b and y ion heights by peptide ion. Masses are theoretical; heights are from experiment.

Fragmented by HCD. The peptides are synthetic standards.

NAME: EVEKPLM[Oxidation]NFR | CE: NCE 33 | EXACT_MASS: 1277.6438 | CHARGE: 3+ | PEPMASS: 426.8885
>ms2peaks
175.119 <41> (y1)
229.118 <5> (b2)
292.136 <1> (y4^2)
322.187 <25> (y2)
348.679 <3> (y5^2)
397.205 <90> (y6^2)
436.230 <79> (y3)
461.252 <38> (y7^2)
525.774 <8> (y8^2)
583.266 <38> (y4)
696.350 <30> (y5)
793.403 <100> (y6)
921.497 <1> (y7)

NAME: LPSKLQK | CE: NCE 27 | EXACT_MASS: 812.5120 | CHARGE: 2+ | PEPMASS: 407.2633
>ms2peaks
147.113 <4> (y1)
211.144 <4> (b2)
275.171 <2> (y2)
302.195 <1> (y5^2)
350.721 <100> (y6^2)
388.255 <3> (y3)
426.271 <3> (b4)
516.350 <3> (y4)
603.382 <22> (y5)
667.414 <1> (b6)
700.435 <38> (y6)

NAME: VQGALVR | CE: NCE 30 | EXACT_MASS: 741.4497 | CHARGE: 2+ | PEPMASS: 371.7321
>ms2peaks
175.119 <26> (y1)
228.134 <10> (b2)
274.187 <15> (y2)
285.156 <2> (b3)
387.271 <8> (y3)
458.309 <7> (y4)
515.330 <100> (y5)
643.389 <20> (y6)

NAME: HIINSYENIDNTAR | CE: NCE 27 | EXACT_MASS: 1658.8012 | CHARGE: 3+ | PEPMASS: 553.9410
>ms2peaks
175.119 <3> (y1)
246.156 <4> (y2)
251.150 <11> (b2)
283.158 <2> (b5^2)
345.182 <4> (y6^2)
347.204 <6> (y3)
364.234 <7> (b3)
364.690 <4> (b6^2)
402.204 <2> (y7^2)
429.211 <5> (b7^2)
461.247 <27> (y4)
478.277 <11> (b4)
486.233 <2> (b8^2)
542.775 <6> (b9^2)
565.309 <52> (b5)
576.274 <100> (y5)
689.358 <20> (y6)
728.373 <20> (b6)
803.401 <36> (y7)
857.415 <20> (b7)
932.443 <15> (y8)
971.458 <27> (b8)